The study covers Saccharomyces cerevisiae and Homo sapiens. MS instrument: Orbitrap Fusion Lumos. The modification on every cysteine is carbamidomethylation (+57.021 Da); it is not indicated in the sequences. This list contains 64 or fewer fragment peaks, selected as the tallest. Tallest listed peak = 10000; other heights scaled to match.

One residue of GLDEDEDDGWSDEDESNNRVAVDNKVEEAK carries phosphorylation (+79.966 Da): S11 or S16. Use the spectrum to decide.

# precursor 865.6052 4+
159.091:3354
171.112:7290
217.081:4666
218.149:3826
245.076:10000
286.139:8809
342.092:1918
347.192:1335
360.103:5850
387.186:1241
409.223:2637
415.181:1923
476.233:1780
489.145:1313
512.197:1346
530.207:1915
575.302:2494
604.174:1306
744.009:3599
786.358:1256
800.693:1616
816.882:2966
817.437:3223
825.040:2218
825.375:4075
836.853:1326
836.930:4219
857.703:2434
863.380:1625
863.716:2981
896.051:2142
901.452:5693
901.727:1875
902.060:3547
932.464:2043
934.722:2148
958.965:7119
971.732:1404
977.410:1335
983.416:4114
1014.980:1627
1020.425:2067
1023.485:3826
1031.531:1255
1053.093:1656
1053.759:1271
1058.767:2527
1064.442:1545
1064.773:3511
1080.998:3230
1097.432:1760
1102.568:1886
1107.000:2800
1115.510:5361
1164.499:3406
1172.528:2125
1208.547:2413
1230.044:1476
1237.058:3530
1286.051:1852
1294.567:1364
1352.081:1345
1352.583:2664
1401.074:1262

Ion evidence (y15^2+ at 836.930, y16^2+ at 901.452 and y17^2+ at 958.965) fits S11, not S16. The answer is S11, corresponding to GLDEDEDDGWS[+79.9663]DEDESNNRVAVDNKVEEAK.

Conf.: 0.99
Fragment matches:
internal-DE: 245.08
b3: 286.14
b2: 171.11
y17^2+: 958.97
internal-DED: 360.10
y16^2+: 901.45
y20-H3PO4^2+: 1115.51
internal-ES: 217.08
y15^2+: 836.93
y2: 218.15
y18^2+: 1023.49
y22-H3PO4^2+: 1237.06
y20^2+: 1164.50
imm W: 159.09
y19^2+: 1081.00
y7: 817.44
y24-H3PO4^2+ isotope: 1352.58
y7^2+: 409.22
y5: 575.30
y22^3+: 857.70
y21-H3PO4^2+: 1208.55
y23^3+: 896.05
y8: 932.46
b4: 415.18
internal-DED-H2O: 342.09
b5: 530.21
y10: 1102.57
y22^2+: 1286.05
y4: 476.23
y18-NH3^2+: 1014.98
y23-H3PO4^2+: 1294.57
b5-H2O: 512.20
y24-H3PO4^2+: 1352.08
y3: 347.19
internal-DEDE: 489.15
y24^2+: 1401.07
y9: 1031.53
a4: 387.19